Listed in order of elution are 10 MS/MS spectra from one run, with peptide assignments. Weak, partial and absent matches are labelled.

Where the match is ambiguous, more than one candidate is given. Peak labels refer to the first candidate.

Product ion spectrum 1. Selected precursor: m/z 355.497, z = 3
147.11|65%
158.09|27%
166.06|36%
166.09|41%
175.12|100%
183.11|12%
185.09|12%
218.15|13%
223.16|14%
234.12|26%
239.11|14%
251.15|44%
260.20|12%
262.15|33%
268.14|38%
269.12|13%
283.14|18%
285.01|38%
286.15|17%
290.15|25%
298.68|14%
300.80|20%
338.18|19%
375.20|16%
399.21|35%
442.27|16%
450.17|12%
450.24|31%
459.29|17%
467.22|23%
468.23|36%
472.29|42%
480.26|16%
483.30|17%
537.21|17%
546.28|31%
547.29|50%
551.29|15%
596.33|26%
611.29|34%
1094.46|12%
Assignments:
- 175.12: y1 +R
- 290.15: y2 +D
- 450.17: y3 +C(cam)
- 537.21: y4 +S
- 286.15: b2 +ER
- 158.09: y1-NH3
- 268.14: b2-H2O
- 269.12: b2-NH3
Best hit: ERLESC(cam)DR
Confidence: near certain
Lower-ranked matches: n/a
Taxon: Rattus norvegicus

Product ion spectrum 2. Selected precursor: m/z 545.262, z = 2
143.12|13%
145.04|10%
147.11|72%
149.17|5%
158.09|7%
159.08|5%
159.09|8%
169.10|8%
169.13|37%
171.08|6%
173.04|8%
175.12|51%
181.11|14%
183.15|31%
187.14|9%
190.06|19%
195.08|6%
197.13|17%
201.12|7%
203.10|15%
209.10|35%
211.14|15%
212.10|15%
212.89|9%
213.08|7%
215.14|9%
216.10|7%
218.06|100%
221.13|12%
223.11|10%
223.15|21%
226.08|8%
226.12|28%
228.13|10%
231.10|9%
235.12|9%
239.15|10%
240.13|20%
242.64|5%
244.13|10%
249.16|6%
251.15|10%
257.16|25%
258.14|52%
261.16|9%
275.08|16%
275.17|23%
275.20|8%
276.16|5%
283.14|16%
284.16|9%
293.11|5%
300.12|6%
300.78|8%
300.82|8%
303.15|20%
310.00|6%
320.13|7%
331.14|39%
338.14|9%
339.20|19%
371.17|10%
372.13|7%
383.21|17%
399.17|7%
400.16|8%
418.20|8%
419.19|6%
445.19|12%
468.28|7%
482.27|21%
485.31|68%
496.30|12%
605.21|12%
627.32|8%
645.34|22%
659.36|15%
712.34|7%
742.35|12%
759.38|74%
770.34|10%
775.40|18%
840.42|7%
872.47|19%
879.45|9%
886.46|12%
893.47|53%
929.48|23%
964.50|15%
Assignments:
- 147.11: y1 +K
- 275.17: y2 +Q
- 485.31: y4 +PI
- 645.34: y5 +C(cam)
- 759.38: y6 +N
- 872.47: y7 +I
- 929.48: y8 +G
- 218.06: b2 +C(cam)G
- 331.14: b3 +I
- 445.19: b4 +N
- 605.21: b5 +C(cam)
- 257.16: y2-H2O
- 258.14: y2-NH3
- 468.28: y4-NH3
- 742.35: y6-NH3
- 190.06: a2
- 303.15: a3
- 339.20: int. PIQ
- 371.17: int. C(cam)PI
- 372.13: int. NC(cam)P
Best hit: C(cam)GINC(cam)PIQK
Confidence: near certain
Lower-ranked matches: n/a
Taxon: Rattus norvegicus

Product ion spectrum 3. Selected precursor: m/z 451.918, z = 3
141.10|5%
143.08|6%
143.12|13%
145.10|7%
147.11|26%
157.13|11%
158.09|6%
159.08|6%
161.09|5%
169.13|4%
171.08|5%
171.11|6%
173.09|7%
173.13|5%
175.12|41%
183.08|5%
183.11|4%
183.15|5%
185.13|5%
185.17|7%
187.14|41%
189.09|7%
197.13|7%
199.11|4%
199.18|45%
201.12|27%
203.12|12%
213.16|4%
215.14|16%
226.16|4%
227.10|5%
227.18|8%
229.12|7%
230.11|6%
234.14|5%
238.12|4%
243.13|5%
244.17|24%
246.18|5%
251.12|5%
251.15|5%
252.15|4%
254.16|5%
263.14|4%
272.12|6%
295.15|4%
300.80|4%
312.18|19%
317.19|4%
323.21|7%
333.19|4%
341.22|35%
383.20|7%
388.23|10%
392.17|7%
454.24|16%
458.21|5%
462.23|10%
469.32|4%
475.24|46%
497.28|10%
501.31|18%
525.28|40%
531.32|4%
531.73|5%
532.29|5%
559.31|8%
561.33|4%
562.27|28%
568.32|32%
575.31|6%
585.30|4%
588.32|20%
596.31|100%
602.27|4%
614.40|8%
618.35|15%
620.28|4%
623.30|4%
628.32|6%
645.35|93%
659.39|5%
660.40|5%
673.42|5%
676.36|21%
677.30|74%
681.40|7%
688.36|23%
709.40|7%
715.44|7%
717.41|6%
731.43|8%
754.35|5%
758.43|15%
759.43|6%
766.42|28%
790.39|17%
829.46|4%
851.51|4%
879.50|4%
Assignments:
- 175.12: y1 +R
- 312.18: y2 +H
- 475.24: y3 +Y
- 238.12: y3++
- 588.32: y4 +L
- 645.35: y5 +G
- 758.43: y6 +L
- 254.16: b2 +RP
- 383.20: b3 +E
- 454.24: b4 +A
- 525.28: b5 +A
- 263.14: b5++
- 596.31: b6 +A
- 709.40: b7 +L
- 766.42: b8 +G
- 879.50: b9 +L
- 158.09: y1-NH3
- 295.15: y2-NH3
- 458.21: y3-NH3
- 628.32: y5-NH3
- 497.28: a5
- 568.32: a6
- 681.40: a7
- 851.51: a9
- 272.12: int. EAA
Best hit: RPEAAALGLYHR
Confidence: near certain
Lower-ranked matches: n/a
Taxon: Rattus norvegicus

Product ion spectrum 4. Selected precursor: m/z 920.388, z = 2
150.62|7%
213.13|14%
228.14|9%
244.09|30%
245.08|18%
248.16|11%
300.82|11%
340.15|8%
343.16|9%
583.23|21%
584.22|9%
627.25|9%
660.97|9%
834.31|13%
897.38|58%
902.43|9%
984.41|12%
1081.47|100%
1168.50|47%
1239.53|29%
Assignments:
- 248.16: y2 +TK
- 897.38: y8
- 984.41: y9 +S
- 1081.47: y10 +P
- 1168.50: y11 +S
- 1239.53: y12 +A
- 245.08: b2 +ED
- 340.15: b3-H2O
- 583.23: b5-H2O
- 584.22: b5-NH3
- 228.14: int. LN
- 244.09: int. NE
- 343.16: int. DLN
Best hit: EDLNEASPSPGGC(cam)YDTK
Confidence: very likely
Lower-ranked matches: n/a

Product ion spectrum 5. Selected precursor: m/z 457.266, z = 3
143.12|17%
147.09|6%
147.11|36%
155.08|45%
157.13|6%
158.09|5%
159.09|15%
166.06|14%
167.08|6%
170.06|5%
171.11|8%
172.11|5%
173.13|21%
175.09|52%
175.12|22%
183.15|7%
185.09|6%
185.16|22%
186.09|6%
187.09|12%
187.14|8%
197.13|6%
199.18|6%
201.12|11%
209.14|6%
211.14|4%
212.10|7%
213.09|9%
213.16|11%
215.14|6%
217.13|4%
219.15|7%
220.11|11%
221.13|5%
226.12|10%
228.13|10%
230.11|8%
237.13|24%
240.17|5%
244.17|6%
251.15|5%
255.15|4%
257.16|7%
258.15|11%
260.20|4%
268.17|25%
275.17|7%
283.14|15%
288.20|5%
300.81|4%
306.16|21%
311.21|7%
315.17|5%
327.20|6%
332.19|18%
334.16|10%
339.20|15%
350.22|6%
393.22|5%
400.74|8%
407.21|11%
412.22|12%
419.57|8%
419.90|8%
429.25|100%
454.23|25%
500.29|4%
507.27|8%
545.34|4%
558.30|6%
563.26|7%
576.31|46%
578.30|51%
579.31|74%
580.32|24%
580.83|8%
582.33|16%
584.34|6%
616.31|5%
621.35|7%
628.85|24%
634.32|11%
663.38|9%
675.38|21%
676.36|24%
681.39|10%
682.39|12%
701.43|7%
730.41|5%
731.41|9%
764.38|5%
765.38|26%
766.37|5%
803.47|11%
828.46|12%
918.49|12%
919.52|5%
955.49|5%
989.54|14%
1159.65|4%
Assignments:
- 147.11: y1 +K
- 275.17: y2 +Q
- 332.19: y3 +G
- 429.25: y4 +P
- 576.31: y5 +F
- 675.38: y6 +V
- 803.47: y7 +K
- 918.49: y8 +D
- 989.54: y9 +A
- 1159.65: y11 +GL
- 580.32: y11++
- 628.85: y12++ +P
- 419.57: y12+++
- 211.14: b2 +IP
- 268.17: b3 +G
- 257.16: y2-H2O
- 258.15: y2-NH3
- 315.17: y3-NH3
- 412.22: y4-NH3
- 339.20: b7-H2O++
- 183.15: a2
- 240.17: a3
- 283.14: int. PGQ
- 454.23: int. PGLAD
- 419.90: y12+++ 13C
Best hit: IPGLADKVFPGQK
Confidence: near certain
Lower-ranked matches: n/a
Taxon: Rattus norvegicus

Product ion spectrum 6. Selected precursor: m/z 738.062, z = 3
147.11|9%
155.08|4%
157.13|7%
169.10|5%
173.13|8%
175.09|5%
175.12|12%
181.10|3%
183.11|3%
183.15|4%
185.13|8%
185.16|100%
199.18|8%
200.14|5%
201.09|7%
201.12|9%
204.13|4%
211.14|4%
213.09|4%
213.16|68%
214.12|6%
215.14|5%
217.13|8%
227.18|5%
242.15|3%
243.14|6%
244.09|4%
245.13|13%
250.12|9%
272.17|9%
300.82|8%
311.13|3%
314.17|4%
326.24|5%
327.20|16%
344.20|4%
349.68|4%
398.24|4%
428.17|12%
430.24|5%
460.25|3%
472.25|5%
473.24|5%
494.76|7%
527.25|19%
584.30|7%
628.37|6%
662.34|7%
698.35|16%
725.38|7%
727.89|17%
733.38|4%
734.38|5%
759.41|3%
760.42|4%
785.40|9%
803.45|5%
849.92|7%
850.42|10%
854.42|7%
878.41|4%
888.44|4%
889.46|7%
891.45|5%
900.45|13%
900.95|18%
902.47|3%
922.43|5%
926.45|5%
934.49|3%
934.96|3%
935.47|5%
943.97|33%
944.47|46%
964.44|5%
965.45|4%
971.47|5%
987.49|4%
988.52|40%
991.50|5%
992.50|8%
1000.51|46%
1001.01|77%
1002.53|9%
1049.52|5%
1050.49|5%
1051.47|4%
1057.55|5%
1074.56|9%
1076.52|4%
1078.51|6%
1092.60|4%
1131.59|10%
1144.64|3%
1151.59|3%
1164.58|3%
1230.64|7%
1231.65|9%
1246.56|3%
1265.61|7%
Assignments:
- 175.12: y1 +R
- 272.17: y2 +P
- 460.25: y7++
- 727.89: y12++
- 785.40: y13++ +D
- 849.92: y14++ +E
- 900.45: y15++ +T
- 943.97: y16++ +S
- 1000.51: y17++ +L
- 213.16: b2 +VI
- 326.24: b3 +L
- 1074.56: y9-NH3
- 891.45: y15-H2O++
- 934.96: y16-H2O++
- 991.50: y17-H2O++
- 185.16: a2
- 850.42: y14++ 13C
- 900.95: y15++ 13C
- 944.47: y16++ 13C
- 1001.01: y17++ 13C
Best hit: VILSTEDSYIATQYSLRPR
Confidence: near certain
Lower-ranked matches: n/a
Taxon: Rattus norvegicus

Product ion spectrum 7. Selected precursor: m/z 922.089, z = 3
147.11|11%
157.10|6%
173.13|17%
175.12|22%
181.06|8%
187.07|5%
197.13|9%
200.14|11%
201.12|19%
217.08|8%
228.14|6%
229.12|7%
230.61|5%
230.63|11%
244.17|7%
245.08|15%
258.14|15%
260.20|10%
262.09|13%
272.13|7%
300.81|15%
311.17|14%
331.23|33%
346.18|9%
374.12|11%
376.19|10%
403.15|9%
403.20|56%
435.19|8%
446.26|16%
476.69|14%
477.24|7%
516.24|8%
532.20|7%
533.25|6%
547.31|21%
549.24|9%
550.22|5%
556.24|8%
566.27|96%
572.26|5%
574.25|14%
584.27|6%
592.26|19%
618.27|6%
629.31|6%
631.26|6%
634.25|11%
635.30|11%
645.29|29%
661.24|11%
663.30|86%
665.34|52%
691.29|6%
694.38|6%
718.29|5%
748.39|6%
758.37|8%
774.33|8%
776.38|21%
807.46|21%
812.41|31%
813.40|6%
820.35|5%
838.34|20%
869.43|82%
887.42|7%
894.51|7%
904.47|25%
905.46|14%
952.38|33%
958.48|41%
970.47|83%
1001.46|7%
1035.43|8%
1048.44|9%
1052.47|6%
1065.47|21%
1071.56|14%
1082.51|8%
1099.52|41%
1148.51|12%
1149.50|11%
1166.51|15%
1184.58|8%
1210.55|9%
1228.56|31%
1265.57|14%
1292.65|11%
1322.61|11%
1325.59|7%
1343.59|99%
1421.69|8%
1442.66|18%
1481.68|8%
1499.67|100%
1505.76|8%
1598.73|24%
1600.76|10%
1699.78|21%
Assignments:
- 175.12: y1 +R
- 346.18: y3 +GN
- 403.20: y4 +G
- 566.27: y5 +Y
- 665.34: y6 +V
- 812.41: y7 +F
- 869.43: y8 +G
- 970.47: y9 +T
- 1099.52: y10 +E
- 1228.56: y11 +E
- 1343.59: y12 +D
- 1442.66: y13 +V
- 1499.67: y14 +G
- 1598.73: y15 +V
- 1699.78: y16 +T
- 262.09: b2 +NM(ox)
- 634.25: b5 +KDE
- 838.34: b7 +GF
- 952.38: b8 +N
- 476.69: b8++
- 1065.47: b9 +I
- 1166.51: b10 +T
- 1265.57: b11 +V
- 1322.61: b12 +G
- 1421.69: b13 +V
- 549.24: y5-NH3
- 1210.55: y11-H2O
- 663.30: y12-H2O++
- 1481.68: y14-H2O
- 1001.46: b9-CH4SO
- 1048.44: b9-NH3
- 1148.51: b10-H2O
- 1149.50: b10-NH3
- 157.10: int. VG
- 173.13: int. TV-CO
- 187.07: int. EG
- 200.14: int. NI-CO
- 201.12: int. TV
- 217.08: int. DE-CO
- 228.14: int. NI
- 245.08: int. DE
- 258.14: int. TVG
- 374.12: int. DEE
- 435.19: int. ETGF
Best hit: NM(ox)KDEGFNITVGVDEETGFVYGGNR
Confidence: near certain
Lower-ranked matches: n/a
Taxon: Rattus norvegicus

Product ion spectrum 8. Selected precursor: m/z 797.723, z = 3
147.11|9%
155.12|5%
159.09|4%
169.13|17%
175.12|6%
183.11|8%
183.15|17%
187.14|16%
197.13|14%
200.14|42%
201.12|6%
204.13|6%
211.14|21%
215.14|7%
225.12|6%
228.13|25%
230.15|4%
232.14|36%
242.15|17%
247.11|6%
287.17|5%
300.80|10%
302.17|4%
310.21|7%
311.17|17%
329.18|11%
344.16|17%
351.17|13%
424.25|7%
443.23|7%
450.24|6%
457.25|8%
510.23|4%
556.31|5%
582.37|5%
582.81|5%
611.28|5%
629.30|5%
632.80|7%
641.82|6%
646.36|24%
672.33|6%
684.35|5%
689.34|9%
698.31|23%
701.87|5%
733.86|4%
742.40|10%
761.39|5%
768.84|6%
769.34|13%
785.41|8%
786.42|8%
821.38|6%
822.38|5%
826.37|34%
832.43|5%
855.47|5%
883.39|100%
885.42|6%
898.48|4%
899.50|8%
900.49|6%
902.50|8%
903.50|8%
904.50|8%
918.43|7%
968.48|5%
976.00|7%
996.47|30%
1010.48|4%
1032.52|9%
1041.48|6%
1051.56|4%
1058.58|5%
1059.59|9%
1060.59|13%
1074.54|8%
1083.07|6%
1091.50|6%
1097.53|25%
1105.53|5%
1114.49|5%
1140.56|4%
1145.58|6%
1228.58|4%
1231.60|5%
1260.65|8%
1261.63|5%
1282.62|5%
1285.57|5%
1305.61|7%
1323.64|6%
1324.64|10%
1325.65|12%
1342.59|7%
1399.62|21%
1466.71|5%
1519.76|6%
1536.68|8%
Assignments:
- 175.12: y1 +R
- 232.14: y2 +G
- 510.23: y4 +YD
- 611.28: y5 +T
- 698.31: y6 +S
- 769.34: y7 +A
- 826.37: y8 +G
- 883.39: y9 +G
- 996.47: y10 +L
- 1097.53: y11 +T
- 1228.58: y12 +M
- 1285.57: y13 +G
- 1342.59: y14 +G
- 1399.62: y15 +G
- 1536.68: y16 +H
- 768.84: y16++
- 918.43: y18++ +WI
- 1041.48: y20++ +M(ox)V
- 211.14: b2 +LP
- 310.21: b3 +V
- 457.25: b4 +M(ox)
- 556.31: b5 +V
- 742.40: b6 +W
- 855.47: b7 +I
- 247.11: y4-NH3++
- 1145.58: b11-H2O
- 689.34: b13-H2O++
- 183.15: a2
- 169.13: int. PV-CO
- 187.14: int. TL-CO
- 197.13: int. PV
- 215.14: int. TL
- 344.16: int. PVM(ox)
- 443.23: int. PVM(ox)V
- 159.09: immonium W
Best hit: LPVM(ox)VWIHGGGMTLGGASTYDGR
Confidence: near certain
Lower-ranked matches: n/a
Taxon: Rattus norvegicus
Probable second peptide in the scan: NITLSLVANPSHLEAADPVVM(ox)GK/3 at m/z 798.09, with y1 147.11, y2 204.13, b2 228.13, b3 329.18, y3 351.17, y4 450.24, y6 646.36, y7 761.39

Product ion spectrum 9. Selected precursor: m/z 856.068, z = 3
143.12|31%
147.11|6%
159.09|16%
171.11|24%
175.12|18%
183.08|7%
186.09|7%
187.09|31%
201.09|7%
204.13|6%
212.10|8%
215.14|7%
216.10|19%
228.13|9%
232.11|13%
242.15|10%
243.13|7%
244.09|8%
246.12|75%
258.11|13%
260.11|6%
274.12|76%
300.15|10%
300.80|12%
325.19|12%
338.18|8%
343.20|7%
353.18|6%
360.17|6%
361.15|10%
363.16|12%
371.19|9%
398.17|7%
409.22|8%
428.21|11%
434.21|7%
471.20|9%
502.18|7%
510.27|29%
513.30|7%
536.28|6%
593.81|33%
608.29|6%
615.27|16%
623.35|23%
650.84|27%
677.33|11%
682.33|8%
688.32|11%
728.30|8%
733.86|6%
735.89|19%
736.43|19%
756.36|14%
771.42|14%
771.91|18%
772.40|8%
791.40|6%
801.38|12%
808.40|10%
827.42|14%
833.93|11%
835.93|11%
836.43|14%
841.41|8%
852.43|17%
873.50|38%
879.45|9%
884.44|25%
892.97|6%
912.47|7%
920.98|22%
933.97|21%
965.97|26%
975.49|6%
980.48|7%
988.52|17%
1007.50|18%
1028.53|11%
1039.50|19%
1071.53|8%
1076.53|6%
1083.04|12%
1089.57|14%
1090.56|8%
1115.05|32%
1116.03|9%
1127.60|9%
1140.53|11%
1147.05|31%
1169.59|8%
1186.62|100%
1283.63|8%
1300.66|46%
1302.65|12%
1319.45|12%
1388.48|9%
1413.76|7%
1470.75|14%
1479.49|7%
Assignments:
- 147.11: y1 +K
- 204.13: y2 +G
- 728.30: y6
- 1140.53: y10
- 677.33: y12++ +GR
- 884.44: y16++
- 965.97: y17++ +Y
- 1039.50: y18++ +F
- 1147.05: y20++ +SQ
- 274.12: b2 +SW
- 361.15: b3 +S
- 434.21: y4-CH4SO
- 1076.53: y10-CH4SO
- 852.43: y16-CH4SO++
- 933.97: y17-CH4SO++
- 1007.50: y18-CH4SO++
- 1115.05: y20-CH4SO++
- 471.20: b4-H2O
- 246.12: a2
- 300.15: int. PTT
- 363.16: int. SQF
- 398.17: int. FYS
- 159.09: immonium W
Best hit: SWSQFYSDVLGRPTTLTEM(ox)M(ox)GK
Confidence: near certain
Lower-ranked matches: n/a
Taxon: Rattus norvegicus

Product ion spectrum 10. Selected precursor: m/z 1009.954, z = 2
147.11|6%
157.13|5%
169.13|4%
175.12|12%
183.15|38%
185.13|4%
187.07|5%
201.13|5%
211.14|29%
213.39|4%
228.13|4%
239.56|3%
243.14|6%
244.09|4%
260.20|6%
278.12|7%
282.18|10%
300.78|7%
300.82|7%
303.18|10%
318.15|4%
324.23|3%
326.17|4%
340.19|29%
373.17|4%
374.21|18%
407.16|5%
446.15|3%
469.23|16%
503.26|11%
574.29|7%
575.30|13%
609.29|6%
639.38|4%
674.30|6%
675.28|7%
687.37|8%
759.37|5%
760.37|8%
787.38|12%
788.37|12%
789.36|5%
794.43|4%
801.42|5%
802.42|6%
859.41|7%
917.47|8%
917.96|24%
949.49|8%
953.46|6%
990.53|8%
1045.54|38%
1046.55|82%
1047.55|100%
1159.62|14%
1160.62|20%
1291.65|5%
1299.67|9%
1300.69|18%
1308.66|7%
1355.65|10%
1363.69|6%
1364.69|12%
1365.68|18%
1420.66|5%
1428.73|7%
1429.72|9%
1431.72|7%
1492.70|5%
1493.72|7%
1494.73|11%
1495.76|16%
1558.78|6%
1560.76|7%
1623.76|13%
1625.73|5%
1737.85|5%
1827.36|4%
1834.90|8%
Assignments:
- 147.11: y1 +K
- 260.20: y2 +L
- 639.38: y5 +HEL
- 990.53: y8 +GFF
- 1355.65: y11 +SMM(ox)
- 278.12: b3 +YGG
- 407.16: b4 +E
- 1291.65: y11-CH4SO
Best hit: YGGEGAESMM(ox)GFFHELLK
Confidence: toss-up
Lower-ranked matches: YGGEGAESM(ox)MGFFHELLK, toss-up
Positional isomers that this scan does not fully resolve.
Taxon: Rattus norvegicus

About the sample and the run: Origin (species): Rattus norvegicus. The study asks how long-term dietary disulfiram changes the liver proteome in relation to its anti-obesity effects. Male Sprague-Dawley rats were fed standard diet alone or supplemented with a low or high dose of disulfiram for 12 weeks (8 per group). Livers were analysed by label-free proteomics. enzyme=trypsin. Note that the data were acquired on Q Exactive with HCD fragmentation.